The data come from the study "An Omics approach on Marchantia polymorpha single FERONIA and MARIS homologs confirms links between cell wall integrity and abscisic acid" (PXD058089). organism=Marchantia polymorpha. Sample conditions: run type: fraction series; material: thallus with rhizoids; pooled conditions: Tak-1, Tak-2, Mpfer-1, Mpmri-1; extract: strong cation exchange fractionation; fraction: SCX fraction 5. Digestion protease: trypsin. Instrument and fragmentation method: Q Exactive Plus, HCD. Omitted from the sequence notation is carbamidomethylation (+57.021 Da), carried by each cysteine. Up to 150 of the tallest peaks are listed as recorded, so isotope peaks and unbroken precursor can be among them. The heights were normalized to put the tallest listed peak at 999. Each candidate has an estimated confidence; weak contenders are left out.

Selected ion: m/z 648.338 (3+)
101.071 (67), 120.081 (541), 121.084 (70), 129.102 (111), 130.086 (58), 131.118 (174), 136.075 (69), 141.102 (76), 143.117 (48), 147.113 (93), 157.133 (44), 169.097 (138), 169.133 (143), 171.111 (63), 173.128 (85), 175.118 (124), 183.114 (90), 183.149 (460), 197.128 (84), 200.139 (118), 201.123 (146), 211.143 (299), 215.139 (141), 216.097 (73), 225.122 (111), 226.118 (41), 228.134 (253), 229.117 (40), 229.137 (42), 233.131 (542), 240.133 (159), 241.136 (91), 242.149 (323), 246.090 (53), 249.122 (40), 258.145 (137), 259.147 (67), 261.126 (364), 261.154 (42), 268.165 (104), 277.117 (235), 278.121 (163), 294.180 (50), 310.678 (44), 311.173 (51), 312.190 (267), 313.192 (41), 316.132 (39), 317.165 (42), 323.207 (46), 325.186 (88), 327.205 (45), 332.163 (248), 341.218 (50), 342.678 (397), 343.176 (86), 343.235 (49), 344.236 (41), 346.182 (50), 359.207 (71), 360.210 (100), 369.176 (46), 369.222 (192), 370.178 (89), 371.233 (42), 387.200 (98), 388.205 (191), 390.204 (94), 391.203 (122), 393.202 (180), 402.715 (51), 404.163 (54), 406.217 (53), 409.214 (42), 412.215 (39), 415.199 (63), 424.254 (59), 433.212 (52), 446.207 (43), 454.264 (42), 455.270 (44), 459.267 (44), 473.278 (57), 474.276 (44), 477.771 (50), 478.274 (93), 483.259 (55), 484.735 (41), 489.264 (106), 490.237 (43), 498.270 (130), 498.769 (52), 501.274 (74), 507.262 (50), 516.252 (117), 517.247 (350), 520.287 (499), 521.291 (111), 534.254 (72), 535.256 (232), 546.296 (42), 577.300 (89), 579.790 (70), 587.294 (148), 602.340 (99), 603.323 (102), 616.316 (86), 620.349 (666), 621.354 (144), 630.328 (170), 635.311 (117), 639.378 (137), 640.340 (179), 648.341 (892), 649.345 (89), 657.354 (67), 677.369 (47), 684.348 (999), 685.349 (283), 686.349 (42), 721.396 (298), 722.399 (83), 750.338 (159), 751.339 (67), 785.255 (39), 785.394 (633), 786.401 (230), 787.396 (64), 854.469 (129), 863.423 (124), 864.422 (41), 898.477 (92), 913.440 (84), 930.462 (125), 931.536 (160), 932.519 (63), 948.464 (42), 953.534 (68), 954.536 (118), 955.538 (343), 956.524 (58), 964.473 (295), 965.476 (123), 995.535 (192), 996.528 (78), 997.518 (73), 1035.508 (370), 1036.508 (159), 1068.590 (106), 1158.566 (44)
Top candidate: LQTVTNFGSPITPAM[Oxidation]PPR (0.99)
Formula: C86H139N23O26S
Intensity explained: 39%
Cleavages seen: 9 of 17
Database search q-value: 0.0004
Observed mass: 1941.992 Da
Fragment annotation: 101.071 is imm(Q), 120.081 is imm(F), 121.084 is imm(F) M+1, 175.118 is y1, 225.122 is b2-NH3, 242.149 is b2, 294.180 is internal PIT-H2O, 310.678 is y6-CH4SO(2+), 312.190 is internal PIT, 313.192 is internal PIT M+1, 316.132 is internal PAM[Oxidation], 325.186 is b3-H2O, 342.678 is y6(2+), 343.176 is y6(2+) M+1, 369.222 is y3, 393.202 is y7(2+), 424.254 is b4-H2O, 489.264 is y9-H2O(2+), 498.270 is y9(2+), 498.769 is y9(2+) M+1, 587.294 is y5, 620.349 is y6-CH4SO, 621.354 is y6-CH4SO M+1, 635.311 is y12-NH3(2+), 648.341 is parent(3+), 657.354 is b6, 684.348 is y6, 685.349 is y6 M+1, 686.349 is y6 M+2, 721.396 is y7-CH4SO, 722.399 is y7-CH4SO M+1, 785.394 is y7, 786.401 is y7 M+1, 898.477 is y8, 930.462 is b9-H2O, 931.536 is y9-CH4SO, 995.535 is y9